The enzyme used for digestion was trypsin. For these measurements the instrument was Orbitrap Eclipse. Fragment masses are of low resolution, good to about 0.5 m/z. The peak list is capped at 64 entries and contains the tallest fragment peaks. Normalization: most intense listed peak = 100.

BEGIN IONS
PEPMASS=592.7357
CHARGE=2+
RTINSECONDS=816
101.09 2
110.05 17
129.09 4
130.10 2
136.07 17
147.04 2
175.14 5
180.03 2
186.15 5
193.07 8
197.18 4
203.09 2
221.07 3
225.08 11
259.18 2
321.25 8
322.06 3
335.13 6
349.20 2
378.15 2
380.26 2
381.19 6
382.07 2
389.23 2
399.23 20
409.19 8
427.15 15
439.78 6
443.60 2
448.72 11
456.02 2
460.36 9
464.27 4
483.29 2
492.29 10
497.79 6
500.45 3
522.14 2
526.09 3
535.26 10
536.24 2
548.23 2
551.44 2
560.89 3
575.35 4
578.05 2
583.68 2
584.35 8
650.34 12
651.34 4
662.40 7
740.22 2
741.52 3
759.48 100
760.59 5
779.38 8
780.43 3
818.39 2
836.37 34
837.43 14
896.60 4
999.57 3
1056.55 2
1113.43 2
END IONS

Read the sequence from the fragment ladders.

The precursor is at m/z 592.7357, its charge is 2+, and its neutral mass is 1183.457 Da.

y ions read from the C-terminal end; the starting point is water plus a proton (19.018):
y1 175.14: +156.12 = R
y2 335.13: +159.99 = C(+57.02)
y3 464.27: +129.14 = E
y(n) 650.34: +186.07 = a mass that would fit W, or A + D, or E + G, or S + V
y(n) 779.38: +129.04 = E
y(n) 836.37: +56.99 = G
y(n) 999.57: +163.20 = Y
y(n) 1056.55: +56.98 = G
From the last y ion to the whole peptide (MH+): 127.91 = a mass that would fit K/Q, or A + G

b series, read from the N-terminus, starting from a proton (1.007):
b(n) 129.09: +128.08 = a mass that would fit K/Q, or A + G
b(n) 186.15: +57.06 = G
b(n) 349.20: +163.05 = Y

Putting the steps together: <128.08>GYGE<186.07>EC(cam)R. This is not a full sequence.

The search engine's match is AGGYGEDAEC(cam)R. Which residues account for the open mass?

AG weighs 128.059, for the gap of 128.08.
DA weighs 186.064, for the gap of 186.07.
Calculated mass 1183.456 Da; observed 1183.457 Da.

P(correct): 99%
Explained peaks: 101.09 a2, 129.09 b2, 136.07 immonium Y, 175.14 y1, 186.15 b3, 321.25 a4, 335.13 y2, 349.20 b4, 464.27 y3, 535.26 y4 or b6, 650.34 y5, 651.34 y5 isotope, 779.38 y6, 780.43 y6 isotope, 818.39 y7-H2O, 836.37 y7, 837.43 y7 isotope, 999.57 y8, 1056.55 y9